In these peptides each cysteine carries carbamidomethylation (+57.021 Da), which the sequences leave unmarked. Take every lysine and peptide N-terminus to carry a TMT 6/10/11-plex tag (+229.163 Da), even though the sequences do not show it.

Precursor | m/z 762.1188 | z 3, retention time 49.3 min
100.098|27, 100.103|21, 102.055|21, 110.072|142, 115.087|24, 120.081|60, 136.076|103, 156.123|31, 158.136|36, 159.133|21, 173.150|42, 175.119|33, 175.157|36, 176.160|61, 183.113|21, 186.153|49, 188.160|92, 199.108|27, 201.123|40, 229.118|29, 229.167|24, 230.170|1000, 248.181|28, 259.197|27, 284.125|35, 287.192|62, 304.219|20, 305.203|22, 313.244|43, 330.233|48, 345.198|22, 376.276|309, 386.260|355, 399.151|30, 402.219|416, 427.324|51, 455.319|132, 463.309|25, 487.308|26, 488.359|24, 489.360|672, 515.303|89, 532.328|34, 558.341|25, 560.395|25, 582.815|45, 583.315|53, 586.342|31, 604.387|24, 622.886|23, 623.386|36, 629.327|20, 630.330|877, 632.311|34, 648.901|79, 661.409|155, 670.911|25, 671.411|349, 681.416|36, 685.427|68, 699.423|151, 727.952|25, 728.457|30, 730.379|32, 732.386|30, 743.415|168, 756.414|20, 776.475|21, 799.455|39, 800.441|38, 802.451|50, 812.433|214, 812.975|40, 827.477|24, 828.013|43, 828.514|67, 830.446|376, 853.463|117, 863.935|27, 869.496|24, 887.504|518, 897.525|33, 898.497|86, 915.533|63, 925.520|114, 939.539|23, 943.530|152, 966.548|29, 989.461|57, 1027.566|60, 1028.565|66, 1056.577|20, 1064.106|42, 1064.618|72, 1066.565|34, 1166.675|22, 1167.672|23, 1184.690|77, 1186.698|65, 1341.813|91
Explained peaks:
- 230.170: whole tag
- 630.330: b_4
- 489.360: y_2
- 887.504: y_6
- 402.219: b_2
- 830.446: b_6
- 671.411: y_8(2+)
- 376.276: y_1
- 812.433: b_6-H2O
- 743.415: b_5
- 661.409: y_4
- 943.530: b_7
- 699.423: b_9(2+)
- 455.319: int PK
- 853.463: int PKPEGD
- 925.520: b_7-H2O
- 1341.813: y_8
- 515.303: b_3
- 898.497: b_13(2+)
- 828.514: y_11(2+) isotope
- 915.533: a_7
- 287.192: b_1
- 427.324: int PK-CO
- 802.451: a_6
- 828.013: y_11(2+)
- 201.123: int IS
- 681.416: int PKPE
- 623.386: y_7(2+) isotope
- 284.125: int PEG
- 728.457: y_9(2+) isotope
- 399.151: int PEGD
- 229.118: int DL
- 259.197: a_1
- 487.308: a_3
- 727.952: y_9(2+)
- 604.387: y_3
- 869.496: y_6-H2O
- 622.886: y_7(2+)
- 102.055: imm. E
- 183.113: int IS-H2O
What it could be: {"GDLDISIPKPEGDLK": "99%"}
Mods: only the fixed ones; Chemical formula: C94[13C]12H177N20[15N]3O31; Precursor mass error: +2.2 ppm; Cleavages seen: 13 of 14; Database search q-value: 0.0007; Observed mass: 2283.335 Da; Order taken from the database: P10-E11

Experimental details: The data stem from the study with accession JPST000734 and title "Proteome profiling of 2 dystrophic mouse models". In terms of species, the sample is from Mus musculus. The sample: strain: C57BL/6 background; material: tibialis anterior muscle; health: mixed: healthy and Duchenne muscular dystrophy models; multiplexed genotypes: wild type, mdx, mdx52 (3 mice each); fraction: IEF fraction 29. The peptides come from proteins digested with trypsin. Measured on Q Exactive (HCD).